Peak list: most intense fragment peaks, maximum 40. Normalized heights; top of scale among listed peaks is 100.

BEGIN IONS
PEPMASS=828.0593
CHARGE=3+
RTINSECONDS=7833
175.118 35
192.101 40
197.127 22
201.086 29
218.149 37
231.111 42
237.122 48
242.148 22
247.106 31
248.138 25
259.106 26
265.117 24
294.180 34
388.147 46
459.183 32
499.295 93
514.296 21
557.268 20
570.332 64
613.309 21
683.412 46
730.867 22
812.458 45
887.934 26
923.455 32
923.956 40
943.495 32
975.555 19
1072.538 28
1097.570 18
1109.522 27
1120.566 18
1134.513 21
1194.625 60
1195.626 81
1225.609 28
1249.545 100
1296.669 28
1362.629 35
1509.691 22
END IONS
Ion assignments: 218.149 y2, 237.122 a2, 247.106 b2-H2O, 265.117 b2, 887.934 y15++, 923.455 y16++, 923.956 y16++ iso1, 1109.522 y19++
Putative peptide: YTADWASLDARPLPQWYDDAK
Estimated probability: 90%
Alternative assignments: n/a
Mods: none; Elemental formula: C114H160N28O35; Calculated mass: 2481.1601 Da; Bonds covered: 4 of 20; Neutral mass: 2481.156 Da; Order taken from the database: Y1-T2, A3-W5, S7-D19, A20-K21

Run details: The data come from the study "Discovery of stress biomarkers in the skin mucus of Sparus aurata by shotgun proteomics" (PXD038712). Source species: Sparus aurata. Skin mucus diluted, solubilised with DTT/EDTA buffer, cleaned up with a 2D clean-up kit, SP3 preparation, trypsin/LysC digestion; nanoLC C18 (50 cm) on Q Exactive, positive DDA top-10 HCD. Sample conditions: material: skin mucus; treatment: hypoxia. Digestion was done with trypsin. Spectrometer: Q Exactive.